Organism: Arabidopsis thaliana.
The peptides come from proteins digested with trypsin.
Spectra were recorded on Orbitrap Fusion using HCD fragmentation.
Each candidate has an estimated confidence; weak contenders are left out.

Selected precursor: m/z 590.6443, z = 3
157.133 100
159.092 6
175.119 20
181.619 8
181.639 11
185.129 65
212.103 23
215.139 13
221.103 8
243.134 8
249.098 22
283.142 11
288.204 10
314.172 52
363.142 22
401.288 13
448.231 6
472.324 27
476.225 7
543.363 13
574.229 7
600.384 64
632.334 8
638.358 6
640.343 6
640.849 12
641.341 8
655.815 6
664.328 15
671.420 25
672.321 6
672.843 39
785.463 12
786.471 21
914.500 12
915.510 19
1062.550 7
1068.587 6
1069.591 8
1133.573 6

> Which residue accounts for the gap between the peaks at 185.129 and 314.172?
For a gap of 129.043, the match is glutamate (E), with residue mass 129.043.

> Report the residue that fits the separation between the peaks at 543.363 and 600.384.
Difference 57.021, in line with glycine (G) (residue mass 57.021).

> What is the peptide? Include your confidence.
AIELPNAM[Oxidation]ENAGAALIR
Posterior probability: 0.99

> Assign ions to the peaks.
a2 157.133 | y1 175.119 | b2 185.129 | int PN 212.103 | int IE-CO 215.139 | int IE 243.134 | int PNA 283.142 | y2 288.204 | b3 314.172 | y3 401.288 | y4 472.324 | y5 543.363 | y6 600.384 | b6 638.358 | y7 671.420 | y8 785.463 | y9 914.500 | y11-CH4SO 1068.587 | y11-CH4SO 13C 1069.591

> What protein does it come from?
Chaperonin 60 subunit alpha 1, chloroplastic (CPN60A1, P21238), residues 103 to 119 (shared; other genes: 1).

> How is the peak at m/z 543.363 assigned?
Peak at m/z 543.363, assigned y5: the last 5 residues (AALIR), charge 1+.